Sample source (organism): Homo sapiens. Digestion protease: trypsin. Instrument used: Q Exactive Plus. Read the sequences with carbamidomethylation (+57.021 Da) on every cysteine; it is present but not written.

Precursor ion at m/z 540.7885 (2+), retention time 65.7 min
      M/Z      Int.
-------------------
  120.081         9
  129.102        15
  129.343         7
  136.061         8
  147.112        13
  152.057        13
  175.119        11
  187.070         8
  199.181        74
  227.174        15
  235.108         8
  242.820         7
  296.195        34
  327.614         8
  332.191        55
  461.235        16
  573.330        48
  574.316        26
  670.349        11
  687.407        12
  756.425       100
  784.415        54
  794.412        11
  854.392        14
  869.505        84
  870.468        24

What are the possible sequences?
1. ILS[Phospho]LLEGQK [99%]

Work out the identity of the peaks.
y(1) at 147.112, y(3) at 332.191, y(4) at 461.235, y(5) at 574.316, y(6) at 687.407, y(7) at 854.392, b(2) at 227.174, y(1)-H2O at 129.102, y(7)-H3PO4 at 756.425, y(8)-H3PO4 at 869.505, b(3)-H3PO4 at 296.195, a(2) at 199.181, int(EG) at 187.070

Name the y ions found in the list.
y1, y3, y4, y5, y6 and y7.

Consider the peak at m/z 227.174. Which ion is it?
m/z 227.174 = b(2); the first 2 residues (IL), charge 1+.

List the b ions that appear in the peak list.
b2.

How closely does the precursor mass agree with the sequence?
Calculated m/z: 540.7887; error: -0.3 ppm.